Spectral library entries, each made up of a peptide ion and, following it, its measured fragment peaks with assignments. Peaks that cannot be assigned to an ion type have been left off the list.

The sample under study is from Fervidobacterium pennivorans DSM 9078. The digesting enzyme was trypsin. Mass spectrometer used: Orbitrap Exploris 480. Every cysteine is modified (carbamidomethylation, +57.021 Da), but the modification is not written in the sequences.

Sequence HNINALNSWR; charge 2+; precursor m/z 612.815
(158.091 6.3) [y1-NH3]
(159.091 8.1) [imm(W)]
(175.119 29.8) [y1]
(200.139 11.7) [int. NI-CO]
(224.114 11.0) [a2]
(228.135 7.0) [int. NI]
(235.082 20.5) [b2-NH3]
(252.109 92.3) [b2]
(347.183 21.4) [b3-H2O]
(365.194 11.4) [b3]
(545.243 6.0) [y4-NH3]
(562.271 9.5) [y4]
(604.306 19.7) [precursor-NH3^2]
(675.355 13.3) [y5]
(746.393 20.5) [y6]
(843.413 7.6) [y7-NH3]
(860.437 63.0) [y7]
(973.521 88.2) [y8]
(1070.541 12.7) [y9-NH3]
(1087.563 100.0) [y9]
Confidence: 99%

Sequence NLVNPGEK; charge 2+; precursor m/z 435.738
(129.102 36.4) [y1-H2O]
(130.086 6.1) [y1-NH3]
(147.113 9.7) [y1]
(200.139 100.0) [a2]
(228.134 22.0) [b2]
(258.145 3.4) [y2-H2O]
(276.157 5.0) [y2]
(284.124 15.6) [int. PGE]
(327.203 6.3) [b3]
(333.176 9.7) [y3]
(412.219 6.2) [y4-H2O]
(430.230 89.1) [y4]
(526.262 6.7) [y5-H2O]
(527.248 7.5) [y5-NH3]
(544.273 34.3) [y5]
(643.339 51.5) [y6]
Confidence: 99%

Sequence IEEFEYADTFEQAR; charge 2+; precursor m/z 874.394
(120.081 24.2) [imm(F)]
(136.076 11.5) [imm(Y)]
(175.119 16.9) [y1]
(215.139 48.4) [a2]
(231.115 10.7) [int. TF-H2O]
(243.134 79.2) [b2]
(246.157 6.2) [y2]
(249.123 17.0) [int. TF]
(277.118 30.7) [int. EF]
(293.113 4.3) [int. EY]
(344.182 2.7) [a3]
(350.133 2.3) [int. YAD]
(354.166 3.5) [b3-H2O]
(372.176 36.6) [b3]
(374.215 15.2) [y3]
(388.149 16.4) [int. EEF-H2O]
(406.160 17.7) [int. EEF]
(440.182 6.1) [int. FEY]
(491.250 5.1) [a4]
(503.257 10.2) [y4]
(519.248 6.5) [b4]
(535.200 8.2) [int. EEFE]
(620.291 2.2) [a5]
(648.289 3.7) [b5]
(650.324 15.0) [y5]
(751.373 46.2) [y6]
(848.386 4.2) [y7-H2O]
(866.399 52.1) [y7]
(919.428 3.9) [y8-H2O]
(937.436 82.5) [y8]
(1082.492 3.4) [y9-H2O]
(1083.480 4.0) [y9-NH3]
(1100.499 100.0) [y9]
(1211.531 9.0) [y10-H2O]
(1229.541 58.7) [y10]
(1376.613 37.2) [y11]
(1487.636 6.5) [y12-H2O]
(1505.656 26.6) [y12]
(1617.681 2.4) [y13-NH3]
(1634.689 5.1) [y13]
Confidence: 99%

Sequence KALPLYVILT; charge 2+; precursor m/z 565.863
(120.066 25.9) [y1]
(136.076 54.1) [imm(Y)]
(183.113 28.5) [b2-NH3]
(200.139 100.0) [b2]
(215.139 23.6) [y2-H2O]
(233.150 22.0) [y2]
(523.362 11.2) [b5]
(686.421 43.4) [b6]
(785.495 77.9) [b7]
(898.579 34.7) [b8]
Confidence: 99%